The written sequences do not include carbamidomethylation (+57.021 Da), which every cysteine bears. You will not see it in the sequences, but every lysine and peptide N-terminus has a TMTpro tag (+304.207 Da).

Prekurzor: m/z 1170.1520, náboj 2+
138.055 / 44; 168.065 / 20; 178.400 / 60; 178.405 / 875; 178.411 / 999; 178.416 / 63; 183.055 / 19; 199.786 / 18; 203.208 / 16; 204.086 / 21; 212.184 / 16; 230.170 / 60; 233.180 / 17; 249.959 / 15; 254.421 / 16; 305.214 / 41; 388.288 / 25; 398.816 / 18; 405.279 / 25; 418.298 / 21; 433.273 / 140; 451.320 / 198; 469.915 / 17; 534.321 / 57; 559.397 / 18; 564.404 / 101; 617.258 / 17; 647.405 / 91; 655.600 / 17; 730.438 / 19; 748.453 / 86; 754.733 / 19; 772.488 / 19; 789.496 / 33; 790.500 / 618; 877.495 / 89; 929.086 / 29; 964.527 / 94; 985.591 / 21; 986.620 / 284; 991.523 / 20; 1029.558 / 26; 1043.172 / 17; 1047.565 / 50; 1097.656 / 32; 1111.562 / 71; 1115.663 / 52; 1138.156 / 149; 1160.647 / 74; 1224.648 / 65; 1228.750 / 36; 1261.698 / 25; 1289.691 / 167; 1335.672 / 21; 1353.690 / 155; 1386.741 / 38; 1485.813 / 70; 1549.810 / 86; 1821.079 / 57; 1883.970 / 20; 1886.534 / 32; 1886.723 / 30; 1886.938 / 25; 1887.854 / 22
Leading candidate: QTLTESM[Oxidation]LEPVPELK - 0.99
Modified residues: oxidation on M7
Theoretical neutral mass: 2338.2951 Da
Error: -2.4 ppm
Share of listed intensity explained: 51%
Bond coverage: 12 of 14
Protein match: Ubiquitin conjugation factor E4 B (UBE4B, O95155)
Location: 1273-1287
Measured neutral mass: 2338.289 Da
Ions assigned:
138.055 / 44 ?; 168.065 / 20 ?; 178.400 / 60 ?; 178.405 / 875 ?; 178.411 / 999 ?; 178.416 / 63 ?; 183.055 / 19 ?; 199.786 / 18 ?; 203.208 / 16 ?; 204.086 / 21 ?; 212.184 / 16 ?; 230.170 / 60 ?; 233.180 / 17 ?; 249.959 / 15 ?; 254.421 / 16 ?; 305.214 / 41 whole tag; 388.288 / 25 ?; 398.816 / 18 ?; 405.279 / 25 a1; 418.298 / 21 ?; 433.273 / 140 b1; 451.320 / 198 y1; 469.915 / 17 ?; 534.321 / 57 b2; 559.397 / 18 ?; 564.404 / 101 y2; 617.258 / 17 ?; 647.405 / 91 b3; 655.600 / 17 ?; 730.438 / 19 b4-H2O; 748.453 / 86 b4; 754.733 / 19 ?; 772.488 / 19 y4-H2O; 789.496 / 33 ?; 790.500 / 618 y4; 877.495 / 89 b5; 929.086 / 29 ?; 964.527 / 94 b6; 985.591 / 21 ?; 986.620 / 284 y6; 991.523 / 20 ?; 1029.558 / 26 ?; 1043.172 / 17 ?; 1047.565 / 50 b7-CH4SO; 1097.656 / 32 y7-H2O; 1111.562 / 71 b7; 1115.663 / 52 y7; 1138.156 / 149 prec-CH4SO^2; 1160.647 / 74 b8-CH4SO; 1224.648 / 65 b8; 1228.750 / 36 y8; 1261.698 / 25 ?; 1289.691 / 167 b9-CH4SO; 1335.672 / 21 b9-H2O; 1353.690 / 155 b9; 1386.741 / 38 b10-CH4SO; 1485.813 / 70 b11-CH4SO; 1549.810 / 86 b11; 1821.079 / 57 ?; 1883.970 / 20 ?; 1886.534 / 32 ?; 1886.723 / 30 ?; 1886.938 / 25 ?; 1887.854 / 22 ?

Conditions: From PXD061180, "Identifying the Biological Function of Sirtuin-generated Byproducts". The analysed material came from Homo sapiens. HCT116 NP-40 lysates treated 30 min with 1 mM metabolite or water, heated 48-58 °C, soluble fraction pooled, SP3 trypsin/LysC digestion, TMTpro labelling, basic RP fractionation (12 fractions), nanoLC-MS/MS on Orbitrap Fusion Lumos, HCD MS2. Experimental condition: strain: HCT116; material: cell lysate; extract: soluble fraction after 48-58 °C heat gradient; multiplexed treatments: water control, O-acetyl-ADP-ribose, ADP-ribose, nicotinamide, NAD, AMP (1 mM each). Cleaved with trypsin. The instrument was Orbitrap Fusion Lumos, and the fragmentation method was HCD.